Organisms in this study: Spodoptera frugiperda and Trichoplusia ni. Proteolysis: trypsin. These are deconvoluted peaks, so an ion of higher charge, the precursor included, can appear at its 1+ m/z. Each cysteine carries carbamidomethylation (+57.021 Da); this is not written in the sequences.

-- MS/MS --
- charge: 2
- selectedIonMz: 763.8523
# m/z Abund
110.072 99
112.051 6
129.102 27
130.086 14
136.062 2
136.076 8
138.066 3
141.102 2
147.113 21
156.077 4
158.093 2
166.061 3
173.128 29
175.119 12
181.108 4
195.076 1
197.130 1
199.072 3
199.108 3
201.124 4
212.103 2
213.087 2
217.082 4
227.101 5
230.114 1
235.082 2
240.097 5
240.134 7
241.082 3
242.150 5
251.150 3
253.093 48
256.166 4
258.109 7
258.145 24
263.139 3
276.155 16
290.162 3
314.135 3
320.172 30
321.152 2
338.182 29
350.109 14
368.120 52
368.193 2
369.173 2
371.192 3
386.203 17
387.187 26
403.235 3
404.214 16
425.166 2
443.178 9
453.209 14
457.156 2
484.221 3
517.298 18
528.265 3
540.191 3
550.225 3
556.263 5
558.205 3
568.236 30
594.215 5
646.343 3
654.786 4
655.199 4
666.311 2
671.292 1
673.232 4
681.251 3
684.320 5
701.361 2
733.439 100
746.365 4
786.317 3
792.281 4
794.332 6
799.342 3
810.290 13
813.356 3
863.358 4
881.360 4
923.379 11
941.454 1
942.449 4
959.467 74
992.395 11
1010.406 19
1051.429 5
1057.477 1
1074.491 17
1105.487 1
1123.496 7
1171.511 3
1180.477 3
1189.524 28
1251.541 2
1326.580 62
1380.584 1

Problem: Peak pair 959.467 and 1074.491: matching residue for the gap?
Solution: Spacing 115.024 -> aspartate (D), residue mass 115.027.

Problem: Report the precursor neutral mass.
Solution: First m/z − 1.00728, then × 2: 1525.690 Da.

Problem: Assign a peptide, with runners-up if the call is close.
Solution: SIHDDPESEIQEK
Chance of being right: 99%

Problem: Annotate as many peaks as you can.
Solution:
imm(H)	110.072
y1-H2O	129.102
y1-NH3	130.086
y1	147.113
a2	173.128
int. ES-H2O	199.072
int. PE-CO	199.108
b2	201.124
int. DP	213.087
int. ES	217.082
int. PE	227.101
int. QE-CO	230.114
int. QE-H2O	240.097
int. IQ	242.150
int. IH	251.150
int. HD	253.093
int. QE	258.109
y2-H2O	258.145
y2	276.155
int. PES	314.135
b3-H2O	320.172
b3	338.182
int. HDD	368.120
int. EIQ	371.192
y3-H2O	386.203
y3-NH3	387.187
y3	404.214
int. PESE	443.178
b4	453.209
int. DDPE	457.156
y4	517.298
b5-H2O	550.225
int. PESEI	556.263
b5	568.236
y5	646.343
y11-H2O^2+	654.786
int. PESEIQ	684.320
b7	794.332
b8-H2O	863.358
b8	881.360
y8-H2O	941.454
y8-NH3	942.449
y8	959.467
b9-H2O	992.395
b9	1010.406
y9-NH3	1057.477
y9	1074.491
b10-H2O	1105.487
b10	1123.496
y10-H2O	1171.511
y10	1189.524
b11	1251.541
y11	1326.580
b12	1380.584

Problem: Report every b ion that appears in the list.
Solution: b2, b3, b4, b5, b7, b8, b9, b10, b11 and b12.

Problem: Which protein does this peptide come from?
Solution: Interferon-related developmental regulator 2 isoform X2 (LOC118280524, A0A9R0E1H5, Spodoptera frugiperda), residues 45 to 57.